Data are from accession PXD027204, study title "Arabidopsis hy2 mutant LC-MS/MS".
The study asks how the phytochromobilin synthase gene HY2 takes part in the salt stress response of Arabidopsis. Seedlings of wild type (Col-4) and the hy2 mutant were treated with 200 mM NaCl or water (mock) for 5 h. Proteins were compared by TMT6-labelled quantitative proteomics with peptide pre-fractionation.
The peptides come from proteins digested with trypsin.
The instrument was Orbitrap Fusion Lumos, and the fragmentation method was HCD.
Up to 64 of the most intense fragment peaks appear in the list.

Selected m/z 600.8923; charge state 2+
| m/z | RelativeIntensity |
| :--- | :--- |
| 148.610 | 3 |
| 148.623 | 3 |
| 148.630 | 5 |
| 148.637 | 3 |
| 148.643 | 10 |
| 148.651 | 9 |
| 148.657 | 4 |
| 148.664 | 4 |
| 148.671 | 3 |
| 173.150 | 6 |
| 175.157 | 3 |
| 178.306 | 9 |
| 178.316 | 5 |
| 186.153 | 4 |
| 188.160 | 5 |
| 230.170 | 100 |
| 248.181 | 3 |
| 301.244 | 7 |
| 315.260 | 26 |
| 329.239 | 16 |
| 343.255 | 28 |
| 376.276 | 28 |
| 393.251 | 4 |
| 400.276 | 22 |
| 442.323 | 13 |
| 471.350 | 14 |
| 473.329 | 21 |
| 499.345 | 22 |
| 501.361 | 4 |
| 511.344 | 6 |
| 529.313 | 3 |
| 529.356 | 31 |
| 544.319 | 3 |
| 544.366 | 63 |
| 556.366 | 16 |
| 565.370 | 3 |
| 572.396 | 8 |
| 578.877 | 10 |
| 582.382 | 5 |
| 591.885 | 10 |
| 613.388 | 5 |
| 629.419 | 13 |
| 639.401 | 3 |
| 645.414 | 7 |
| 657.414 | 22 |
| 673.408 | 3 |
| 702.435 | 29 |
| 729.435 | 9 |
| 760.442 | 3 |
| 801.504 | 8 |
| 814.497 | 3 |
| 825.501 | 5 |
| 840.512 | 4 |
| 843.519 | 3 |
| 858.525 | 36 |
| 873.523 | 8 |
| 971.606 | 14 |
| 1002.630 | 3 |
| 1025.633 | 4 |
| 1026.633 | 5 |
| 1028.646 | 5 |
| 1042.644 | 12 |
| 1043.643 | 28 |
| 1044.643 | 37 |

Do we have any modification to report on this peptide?
Yes, it carries a TMT 6/10/11-plex tag on the N-terminus and a TMT 6/10/11-plex tag on K8.

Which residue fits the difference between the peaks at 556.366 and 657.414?
Gap 101.048: threonine (T), residue mass 101.048.

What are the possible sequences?
(tmt)-IGVGTPAK(tmt) (prob. 0.99)

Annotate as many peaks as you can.
376.276 [y_1], 544.366 [y_3], 645.414 [y_4], 702.435 [y_5], 801.504 [y_6], 858.525 [y_7], 343.255 [b_1], 400.276 [b_2], 499.345 [b_3], 556.366 [b_4], 657.414 [b_5], 825.501 [b_7], 840.512 [y_7-H2O], 639.401 [b_5-H2O], 315.260 [a_1], 471.350 [a_3], 629.419 [a_5], 591.885 [p-H2O^2], 230.170 [cleaved tag]

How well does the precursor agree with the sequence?
The computed m/z is 600.8895; the error is therefore +4.7 ppm.

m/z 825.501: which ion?
It is b_7 at m/z 825.501: the first 7 residues (IGVGTPA), charge 1+.